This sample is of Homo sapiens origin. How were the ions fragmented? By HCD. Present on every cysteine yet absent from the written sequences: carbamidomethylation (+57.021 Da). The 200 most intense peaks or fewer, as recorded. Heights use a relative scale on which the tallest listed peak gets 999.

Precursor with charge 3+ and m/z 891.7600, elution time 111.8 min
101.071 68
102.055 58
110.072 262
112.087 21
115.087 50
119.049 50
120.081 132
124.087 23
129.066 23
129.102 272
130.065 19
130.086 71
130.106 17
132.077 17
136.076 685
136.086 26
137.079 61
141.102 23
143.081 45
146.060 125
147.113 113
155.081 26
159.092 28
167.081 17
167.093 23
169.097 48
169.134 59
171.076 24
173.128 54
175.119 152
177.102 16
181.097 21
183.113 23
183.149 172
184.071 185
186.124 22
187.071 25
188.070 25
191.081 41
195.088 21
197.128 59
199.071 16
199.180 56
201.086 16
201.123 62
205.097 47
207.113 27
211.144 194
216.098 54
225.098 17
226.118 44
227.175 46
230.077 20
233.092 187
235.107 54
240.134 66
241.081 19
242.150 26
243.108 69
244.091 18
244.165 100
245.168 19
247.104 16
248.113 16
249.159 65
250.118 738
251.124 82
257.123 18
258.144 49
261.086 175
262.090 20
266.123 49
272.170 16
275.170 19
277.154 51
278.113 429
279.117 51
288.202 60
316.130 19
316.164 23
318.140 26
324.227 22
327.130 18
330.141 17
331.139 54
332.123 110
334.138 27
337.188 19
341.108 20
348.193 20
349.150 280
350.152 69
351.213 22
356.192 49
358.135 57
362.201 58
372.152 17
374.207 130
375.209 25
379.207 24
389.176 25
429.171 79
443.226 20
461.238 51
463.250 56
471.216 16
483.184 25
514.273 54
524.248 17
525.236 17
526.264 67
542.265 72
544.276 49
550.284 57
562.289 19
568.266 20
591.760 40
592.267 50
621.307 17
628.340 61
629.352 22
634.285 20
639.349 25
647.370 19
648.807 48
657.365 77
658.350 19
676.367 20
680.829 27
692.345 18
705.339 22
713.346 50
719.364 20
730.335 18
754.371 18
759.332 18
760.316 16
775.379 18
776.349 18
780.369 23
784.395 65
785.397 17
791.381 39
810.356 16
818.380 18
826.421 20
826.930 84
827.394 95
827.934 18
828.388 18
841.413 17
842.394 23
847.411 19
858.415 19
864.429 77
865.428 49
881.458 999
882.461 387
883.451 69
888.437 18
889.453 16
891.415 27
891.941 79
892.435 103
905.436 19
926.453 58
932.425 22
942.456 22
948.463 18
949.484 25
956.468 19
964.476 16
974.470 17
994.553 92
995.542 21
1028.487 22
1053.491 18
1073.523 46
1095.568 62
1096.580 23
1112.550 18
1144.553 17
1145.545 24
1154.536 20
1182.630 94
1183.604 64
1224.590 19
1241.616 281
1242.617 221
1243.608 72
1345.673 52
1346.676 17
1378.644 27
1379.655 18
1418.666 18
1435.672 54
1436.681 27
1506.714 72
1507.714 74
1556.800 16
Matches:
* NYAADN(+0.98)QIYIAGHPAFVNYSTSQK 50%
* NYAADNQ(+0.98)IYIAGHPAFVNYSTSQK 35%
* NYAADNQIYIAGHPAFVNYSTSQK picked at isotope +1 10%
Source protein: Heterogeneous nuclear ribonucleoprotein L (HNRNPL, P14866)
Taxon: Homo sapiens
Observed mass: 2672.258 Da
Fragment matches (top candidate):
- 101.07: immonium Q
- 110.07: immonium H
- 115.09: AA-CO internal
- 120.08: immonium F
- 129.07: AG internal
- 129.10: y1-H2O
- 130.09: y1-NH3
- 130.11: y1-H2O+i
- 136.08: immonium Y
- 137.08: immonium Y+i
- 141.10: PA-CO internal
- 143.08: AA internal
- 147.11: y1
- 167.09: GH-CO internal
- 169.10: PA internal
- 187.07: AD internal
- 195.09: GH internal
- 207.11: YA-CO internal
- 216.10: SQ internal
- 235.11: YA internal
- 242.15: QI internal
- 244.09: N(+0.98)Q internal
- 249.16: IY-CO internal
- 250.12: a2
- 251.12: a2+i
- 258.14: y2-NH3
- 261.09: b2-NH3
- 262.09: b2-NH3+i
- 266.12: AGH internal
- 275.17: y2
- 277.15: IY internal
- 278.11: b2
- 279.12: b2+i
- 316.16: PAF internal
- 331.14: b3-H2O
- 332.12: b3-NH3
- 348.19: YIA internal
- 349.15: b3
- 350.15: b3+i
- 362.20: y3
- 379.21: IAGH internal
- 463.25: y4
- 524.25: FVNY internal
- 550.28: y5
- 621.31: y11(2+)
- 680.83: y12-H2O(2+)
- 713.35: y6
- 810.36: y7-NH3
- 827.39: y7
- 926.45: y8
- 1053.49: b19-H2O(2+)
- 1073.52: y9
- 1144.55: y10
- 1154.54: y21-NH3(2+)
- 1224.59: y11-NH3
- 1241.62: y11
- 1242.62: y11+i
- 1418.67: y13-NH3
- 1506.71: y14
- 1507.71: y14+i